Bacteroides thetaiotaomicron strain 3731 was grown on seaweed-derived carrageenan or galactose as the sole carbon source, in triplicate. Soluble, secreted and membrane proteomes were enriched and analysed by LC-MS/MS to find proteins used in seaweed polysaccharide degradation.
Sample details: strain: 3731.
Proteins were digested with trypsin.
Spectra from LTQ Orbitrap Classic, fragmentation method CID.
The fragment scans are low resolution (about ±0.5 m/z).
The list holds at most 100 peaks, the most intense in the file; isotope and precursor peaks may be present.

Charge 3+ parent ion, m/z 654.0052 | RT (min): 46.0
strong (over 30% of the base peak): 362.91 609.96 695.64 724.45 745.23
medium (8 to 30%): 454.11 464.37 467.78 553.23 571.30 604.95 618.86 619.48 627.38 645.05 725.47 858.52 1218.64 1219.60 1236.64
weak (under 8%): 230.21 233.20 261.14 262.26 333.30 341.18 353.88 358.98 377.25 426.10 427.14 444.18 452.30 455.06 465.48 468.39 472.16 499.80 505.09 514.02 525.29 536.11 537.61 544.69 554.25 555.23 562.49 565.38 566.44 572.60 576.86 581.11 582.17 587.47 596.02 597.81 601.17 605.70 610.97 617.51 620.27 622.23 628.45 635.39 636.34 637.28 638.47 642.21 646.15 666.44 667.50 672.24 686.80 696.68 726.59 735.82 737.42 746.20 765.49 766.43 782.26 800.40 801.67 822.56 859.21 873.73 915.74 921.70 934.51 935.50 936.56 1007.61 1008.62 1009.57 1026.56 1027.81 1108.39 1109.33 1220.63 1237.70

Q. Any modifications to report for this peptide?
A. No, there is none to report.

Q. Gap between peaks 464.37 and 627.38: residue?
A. Observed difference: 163.01. Matching residue: tyrosine (Y). Residue mass: 163.06.

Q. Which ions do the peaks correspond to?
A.
m/z 464.37: y4
m/z 627.38: y5 +Y
m/z 724.45: y6 +P
m/z 362.91: y6(2+)
m/z 934.51: y8 +PI
m/z 467.78: y8(2+)
m/z 645.05: y11(2+) +KPE
m/z 695.64: y12(2+) +T
m/z 745.23: y13(2+) +V
m/z 801.67: y14(2+) +L
m/z 858.52: y15(2+) +N
m/z 472.16: b4
m/z 571.30: b5 +V
m/z 672.24: b6 +T
m/z 800.40: b7 +K
m/z 1026.56: b9 +PE
m/z 514.02: b9(2+)
m/z 562.49: b10(2+) +P
m/z 1236.64: b11 +I
m/z 618.86: b11(2+)
m/z 341.18: b3-18
m/z 1218.64: b11-18
m/z 609.96: b11-18(2+)
m/z 553.23: b5-18 or b10-18(2+)
m/z 465.48: y4 isotope
m/z 628.45: y5 isotope
m/z 725.47: y6 isotope
m/z 935.50: y8 isotope
m/z 1219.60: b11-18 isotope
m/z 1237.70: b11 isotope

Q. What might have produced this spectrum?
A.
* EDNLVTKPEPIPYSTTR, 99%